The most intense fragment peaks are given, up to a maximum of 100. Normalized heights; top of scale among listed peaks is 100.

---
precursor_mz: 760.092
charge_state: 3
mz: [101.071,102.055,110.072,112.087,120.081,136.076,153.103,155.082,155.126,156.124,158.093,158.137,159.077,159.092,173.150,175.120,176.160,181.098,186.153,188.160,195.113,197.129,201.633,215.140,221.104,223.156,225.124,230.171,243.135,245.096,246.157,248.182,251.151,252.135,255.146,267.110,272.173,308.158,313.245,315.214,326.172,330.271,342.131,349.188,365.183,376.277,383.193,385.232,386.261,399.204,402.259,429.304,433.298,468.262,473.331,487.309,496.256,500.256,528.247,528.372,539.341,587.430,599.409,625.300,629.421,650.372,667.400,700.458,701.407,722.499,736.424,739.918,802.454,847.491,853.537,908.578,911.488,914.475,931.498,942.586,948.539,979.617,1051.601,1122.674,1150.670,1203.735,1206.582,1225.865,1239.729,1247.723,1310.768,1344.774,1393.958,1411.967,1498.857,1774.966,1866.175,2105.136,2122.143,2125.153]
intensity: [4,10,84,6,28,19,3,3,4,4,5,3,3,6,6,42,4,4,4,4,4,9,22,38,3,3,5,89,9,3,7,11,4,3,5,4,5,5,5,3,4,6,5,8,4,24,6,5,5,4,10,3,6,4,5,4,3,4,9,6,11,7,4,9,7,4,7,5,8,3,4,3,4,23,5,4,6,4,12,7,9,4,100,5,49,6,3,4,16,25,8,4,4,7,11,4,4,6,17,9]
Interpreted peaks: 102.06 a1, 112.09 immonium R-NH3, 136.08 immonium Y, 158.09 y1-NH3, 175.12 y1, 201.63 y3(2+), 215.14 a2, 225.12 b2-H2O, 230.17 tag ion, 243.14 b2, 326.17 b3-H2O, 383.19 b4-H2O, 385.23 y3-NH3, 402.26 y3, 500.26 y4-NH3, 528.37 internal-GLK[+229.1629], 599.41 internal-GLK[+229.1629]A, 629.42 internal-TGLK[+229.1629], 701.41 y6, 853.54 b6-H2O, 914.48 y8-NH3, 931.50 y8, 942.59 b7, 1206.58 y10-NH3
Peptide call: ELTGLK[+229.1629]ALYETELADARR
Certainty: fairly confident, 85%
Other contenders: anything else - doubtful, 15%
Calculated monoisotopic mass: 2277.2532 Da
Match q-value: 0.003
Stretches of unproven order: E1-L2, T3-A7, L8-E10, T11-E12, L13-D15, A16-R17

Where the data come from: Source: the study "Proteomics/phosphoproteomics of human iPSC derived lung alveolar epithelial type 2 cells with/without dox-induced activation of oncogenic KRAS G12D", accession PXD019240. Species sampled: Homo sapiens. Recorded for this sample: strain: iPSC line with NKX2-1 GFP and SFTPC tdTomato reporters; material: iPSC-derived alveolar epithelial type 2 cells; genotype: doxycycline-inducible KRAS G12D in AAVS1; extract: whole proteome; tmt mix: doxycycline vs vehicle. Cleaved with trypsin. What were the spectra measured on? Q Exactive HF-X. Processing: isotope clusters collapsed and converted to charge 1; other peaks left as measured.